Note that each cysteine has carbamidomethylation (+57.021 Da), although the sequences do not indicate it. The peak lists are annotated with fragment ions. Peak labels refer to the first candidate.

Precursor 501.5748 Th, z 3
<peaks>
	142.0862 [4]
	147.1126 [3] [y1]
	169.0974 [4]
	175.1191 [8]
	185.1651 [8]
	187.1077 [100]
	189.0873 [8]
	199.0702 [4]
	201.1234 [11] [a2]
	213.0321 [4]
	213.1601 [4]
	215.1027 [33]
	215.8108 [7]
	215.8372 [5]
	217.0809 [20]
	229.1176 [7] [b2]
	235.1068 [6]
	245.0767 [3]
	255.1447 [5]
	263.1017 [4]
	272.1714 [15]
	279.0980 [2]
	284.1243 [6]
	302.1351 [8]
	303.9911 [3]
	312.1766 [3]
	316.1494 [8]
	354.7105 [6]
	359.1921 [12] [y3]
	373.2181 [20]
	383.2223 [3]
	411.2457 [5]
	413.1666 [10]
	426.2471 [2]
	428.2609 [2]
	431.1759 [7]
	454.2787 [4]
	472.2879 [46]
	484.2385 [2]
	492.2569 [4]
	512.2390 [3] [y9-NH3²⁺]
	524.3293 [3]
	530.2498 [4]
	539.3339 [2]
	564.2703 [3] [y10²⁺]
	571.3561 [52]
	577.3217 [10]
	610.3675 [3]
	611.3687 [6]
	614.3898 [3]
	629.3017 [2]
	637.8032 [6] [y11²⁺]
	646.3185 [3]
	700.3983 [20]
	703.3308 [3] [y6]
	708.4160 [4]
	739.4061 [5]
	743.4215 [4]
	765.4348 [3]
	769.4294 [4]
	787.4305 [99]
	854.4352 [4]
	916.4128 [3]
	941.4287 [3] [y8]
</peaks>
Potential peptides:
- VEFSVTHTQDPDK	probable, 90%
Mods: none | Molecular formula: C65H99N17O24 | Monoisotopic mass: 1501.7049 Da | Precursor mass error: -1.5 ppm | Bond coverage: 6 of 12 | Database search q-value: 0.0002 | Organism: Bos taurus | Observed mass: 1501.703 Da | Residues the ladder does not order: V1-E2, S4-V5, T6-H7, T8-D10, P11-D12
Another precursor seems to contribute: DVSEVVTPR, 2+, precursor 501.27. Ions: 175.1191 y1, 215.1027 b2, 272.1714 y2, 302.1351 b3, 373.2181 y3, 431.1759 b4, 472.2879 y4, 571.3561 y5, 700.3983 y6, 787.4305 y7

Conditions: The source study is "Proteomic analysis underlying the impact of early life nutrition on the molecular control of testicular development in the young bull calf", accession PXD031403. The sample originates from Bos taurus. Testis tissue homogenized, digested with PreOmics iST kit; label-free DDA on Q Exactive HF-X with M-Class UPLC, C18 column, 85 min gradient. Protease for the digest: trypsin. MS2 fragmentation method: HCD.